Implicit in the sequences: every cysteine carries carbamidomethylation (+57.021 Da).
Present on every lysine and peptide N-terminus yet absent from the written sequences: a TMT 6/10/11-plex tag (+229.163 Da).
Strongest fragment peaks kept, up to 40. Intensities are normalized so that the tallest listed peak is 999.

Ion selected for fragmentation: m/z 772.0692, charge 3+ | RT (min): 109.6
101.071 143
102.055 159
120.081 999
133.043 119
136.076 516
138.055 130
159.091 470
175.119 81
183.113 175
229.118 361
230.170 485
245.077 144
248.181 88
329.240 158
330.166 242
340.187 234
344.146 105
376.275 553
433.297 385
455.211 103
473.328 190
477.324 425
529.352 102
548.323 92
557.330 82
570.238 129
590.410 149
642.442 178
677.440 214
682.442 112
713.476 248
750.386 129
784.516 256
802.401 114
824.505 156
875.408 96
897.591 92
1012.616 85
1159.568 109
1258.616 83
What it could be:
1. IPEIFEFGISMASDN[Deamidated]GK: tentative, 45%
Assigned peaks: immonium E at 102.055, immonium F at 120.081, intact tag at 230.170, int(PEI) at 340.187, y1 at 376.275, y2 at 433.297, y3 at 548.323, b4 at 682.442, y5 at 750.386

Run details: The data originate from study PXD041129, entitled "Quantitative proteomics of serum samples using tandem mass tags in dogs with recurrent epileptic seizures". The biological material was derived from Canis lupus. The sample: material: serum. Proteins were subjected to digestion with trypsin. MS used: Q Exactive.